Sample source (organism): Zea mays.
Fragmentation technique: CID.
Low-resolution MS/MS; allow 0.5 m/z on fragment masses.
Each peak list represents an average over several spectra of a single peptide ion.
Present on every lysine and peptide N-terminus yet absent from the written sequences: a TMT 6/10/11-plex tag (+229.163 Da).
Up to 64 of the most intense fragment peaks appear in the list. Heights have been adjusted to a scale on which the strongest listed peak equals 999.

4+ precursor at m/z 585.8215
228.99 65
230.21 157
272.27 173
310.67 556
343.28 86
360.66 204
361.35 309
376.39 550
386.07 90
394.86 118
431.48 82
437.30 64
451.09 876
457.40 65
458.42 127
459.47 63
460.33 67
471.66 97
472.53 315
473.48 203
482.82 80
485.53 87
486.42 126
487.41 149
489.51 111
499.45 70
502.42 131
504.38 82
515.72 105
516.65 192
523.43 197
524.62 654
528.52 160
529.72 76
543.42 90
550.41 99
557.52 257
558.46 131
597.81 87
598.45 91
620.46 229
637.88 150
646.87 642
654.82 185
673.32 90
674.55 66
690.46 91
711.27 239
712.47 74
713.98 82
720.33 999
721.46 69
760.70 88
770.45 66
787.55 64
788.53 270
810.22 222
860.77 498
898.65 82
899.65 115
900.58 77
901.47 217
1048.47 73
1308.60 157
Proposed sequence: SGGDQNLFFLDPVTPFK
Confidence: secure, 99%
Modified residues: only the fixed ones
Matched intensity: 49%
Backbone bonds with an ion: 10 of 16
Order not fixed by the main ion series: S1-G3, D4-N6, D11-V13
Ion assignments:
228.99 65 n/a
230.21 157 n/a
272.27 173 n/a
310.67 556 y3++
343.28 86 n/a
360.66 204 n/a
361.35 309 y4++
376.39 550 y1+
386.07 90 n/a
394.86 118 n/a
431.48 82 b3+
437.30 64 n/a
451.09 876 n/a
457.40 65 n/a
458.42 127 n/a
459.47 63 n/a
460.33 67 n/a
471.66 97 n/a
472.53 315 n/a
473.48 203 n/a
482.82 80 n/a
485.53 87 n/a
486.42 126 n/a
487.41 149 n/a
489.51 111 n/a
499.45 70 n/a
502.42 131 n/a
504.38 82 n/a
515.72 105 n/a
516.65 192 n/a
523.43 197 y2+
524.62 654 b8++
528.52 160 n/a
529.72 76 n/a
543.42 90 n/a
550.41 99 n/a
557.52 257 n/a
558.46 131 n/a
597.81 87 n/a
598.45 91 b9++
620.46 229 y3+
637.88 150 n/a
646.87 642 y9++
654.82 185 b10++
673.32 90 n/a
674.55 66 n/a
690.46 91 n/a
711.27 239 n/a
712.47 74 n/a
713.98 82 n/a
720.33 999 y10++
721.46 69 n/a
760.70 88 n/a
770.45 66 b6-H2O+
787.55 64 n/a
788.53 270 b6+
810.22 222 n/a
860.77 498 b14++
898.65 82 n/a
899.65 115 y6-H2O+
900.58 77 n/a
901.47 217 b7+
1048.47 73 b8+
1308.60 157 b10+